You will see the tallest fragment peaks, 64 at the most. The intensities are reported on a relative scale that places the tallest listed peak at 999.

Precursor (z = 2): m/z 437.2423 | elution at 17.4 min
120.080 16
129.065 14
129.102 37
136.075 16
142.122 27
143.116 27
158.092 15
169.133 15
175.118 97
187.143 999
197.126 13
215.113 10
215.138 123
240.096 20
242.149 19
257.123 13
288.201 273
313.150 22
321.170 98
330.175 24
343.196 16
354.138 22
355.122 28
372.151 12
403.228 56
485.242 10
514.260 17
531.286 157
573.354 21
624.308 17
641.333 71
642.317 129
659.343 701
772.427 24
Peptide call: TIQQDLR - confident
Formula: C36H64N12O13; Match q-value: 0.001
Ions assigned: 187.143 is a2 | 659.343 is y5 | 288.201 is y2 | 531.286 is y4 | 642.317 is y5-NH3 | 215.138 is b2 | 321.170 is y5-H2O²⁺ | 175.118 is y1 | 641.333 is y5-H2O | 403.228 is y3 | 330.175 is y5²⁺ | 772.427 is y6 | 242.149 is internal IQ | 514.260 is y4-NH3 | 343.196 is b3 | 158.092 is y1-NH3 | 257.123 is internal QQ | 197.126 is b2-H2O | 372.151 is internal QQD

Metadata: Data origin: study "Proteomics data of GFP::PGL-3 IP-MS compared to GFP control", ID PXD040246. Organism(s): Caenorhabditis elegans. Recorded for this sample: material: embryos; treatment: heat stress (26 °C); extract: GFP-Trap immunoprecipitation. Peptides were produced with trypsin as the protease. The peptide ions were fragmented by HCD; the mass spectrometer was Orbitrap Exploris 480.